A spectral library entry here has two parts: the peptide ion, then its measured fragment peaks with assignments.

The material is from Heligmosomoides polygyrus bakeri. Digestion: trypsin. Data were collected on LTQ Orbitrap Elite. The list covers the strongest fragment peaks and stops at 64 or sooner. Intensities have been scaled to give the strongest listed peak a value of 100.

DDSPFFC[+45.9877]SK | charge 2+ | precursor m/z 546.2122
<pre>
110.070/9
120.080/67 (imm. F)
147.112/19 (y1)
157.111/15
185.066/53
191.117/8
203.066/54 (a2)
217.133/17 (internal PF-CO)
231.061/100 (b2)
245.128/17 (internal PF)
383.142/34 (y3)
387.669/87 (y6(2+))
431.186/14 (y7(2+))
473.267/26
530.211/49 (y4)
677.278/43 (y5)
774.331/79 (y6)
861.363/29 (y7)
</pre>
Confidence in the match: very strong, 99%